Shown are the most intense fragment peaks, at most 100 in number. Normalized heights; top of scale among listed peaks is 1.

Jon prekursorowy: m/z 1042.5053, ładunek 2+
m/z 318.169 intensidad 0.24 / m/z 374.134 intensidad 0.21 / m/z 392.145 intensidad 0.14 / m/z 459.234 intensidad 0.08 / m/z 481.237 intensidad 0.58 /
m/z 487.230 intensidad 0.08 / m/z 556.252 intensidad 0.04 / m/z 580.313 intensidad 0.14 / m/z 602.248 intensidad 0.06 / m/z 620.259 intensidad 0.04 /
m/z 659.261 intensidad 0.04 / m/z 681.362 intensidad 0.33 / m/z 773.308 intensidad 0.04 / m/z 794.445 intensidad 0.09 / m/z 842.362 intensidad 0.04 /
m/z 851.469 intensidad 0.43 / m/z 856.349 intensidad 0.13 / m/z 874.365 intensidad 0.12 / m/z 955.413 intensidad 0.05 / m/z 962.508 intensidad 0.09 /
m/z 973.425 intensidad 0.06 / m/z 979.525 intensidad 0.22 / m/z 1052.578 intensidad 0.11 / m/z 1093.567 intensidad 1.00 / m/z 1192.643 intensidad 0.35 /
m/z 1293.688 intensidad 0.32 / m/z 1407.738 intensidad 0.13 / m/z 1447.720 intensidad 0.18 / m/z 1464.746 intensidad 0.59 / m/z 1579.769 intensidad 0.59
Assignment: EFDLDGNTVNQGLTVYGNK
Match probability: 99%
Mods: none | Calculated mass: 2082.9858 Da | Bond coverage: 13 of 18 | Precursor neutral mass: 2082.996 Da
Identified fragments:
- y4, 481.237
- y5, 580.313
- y6, 681.362
- y7, 794.445
- y8, 851.469
- y9, 979.525
- y10, 1093.567
- y11, 1192.643
- y12, 1293.688
- y13, 1407.738
- y14, 1464.746
- y15, 1579.769
- b3, 392.145
- b5, 620.259
- y9-NH3, 962.508
- y14-NH3, 1447.720
- b3-H2O, 374.134
- b4-H2O, 487.230
- b5-H2O, 602.248
- b6-H2O, 659.261
- b7-H2O, 773.308
- b8-H2O, 874.365
- b9-H2O, 973.425

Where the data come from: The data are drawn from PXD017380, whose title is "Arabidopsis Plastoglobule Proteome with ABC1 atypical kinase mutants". The sample originates from Arabidopsis thaliana. The sample: strain: Col-0; time: 2.5 weeks growth; medium: soil, 16 hour photoperiod. The digest was prepared with trypsin. Instrument: Q Exactive.